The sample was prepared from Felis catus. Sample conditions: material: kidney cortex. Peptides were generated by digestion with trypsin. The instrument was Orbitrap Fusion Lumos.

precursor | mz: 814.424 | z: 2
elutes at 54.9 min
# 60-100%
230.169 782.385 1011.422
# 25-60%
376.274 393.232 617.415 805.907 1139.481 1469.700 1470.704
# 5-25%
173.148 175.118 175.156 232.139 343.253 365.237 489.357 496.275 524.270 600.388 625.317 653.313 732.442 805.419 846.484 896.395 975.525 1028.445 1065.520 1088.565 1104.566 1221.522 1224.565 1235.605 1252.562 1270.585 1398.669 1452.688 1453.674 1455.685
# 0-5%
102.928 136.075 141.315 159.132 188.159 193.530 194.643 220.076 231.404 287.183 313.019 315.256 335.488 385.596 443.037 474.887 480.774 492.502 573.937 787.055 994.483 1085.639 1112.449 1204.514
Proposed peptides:
* (+229.16)-YMEENDQLK(+229.16), probability 99%
Mods: a TMT 6/10/11-plex tag on the N-terminus and a TMT 6/10/11-plex tag on K9
Calculated mass: 1626.8329 Da
Matched intensity: 64%
Cleavages seen: 8 of 8
Protein: B-cell receptor-associated protein (BCAP31, A0ABI7VTQ7)
Measured neutral mass: 1626.833 Da
Stretches of unproven order: none
Peak identities:
136.075 imm. Y
230.169 cleaved tag
365.237 a1
376.274 y1
393.232 b1
489.357 y2
496.275 a2
524.270 b2
600.388 y3-NH3
617.415 y3
625.317 a3
653.313 b3
732.442 y4
805.419 parent-H2O++
805.907 parent-NH3++
846.484 y5
896.395 b5
975.525 y6
1011.422 b6
1104.566 y7
1139.481 b7
1224.565 a8
1235.605 y8
1252.562 b8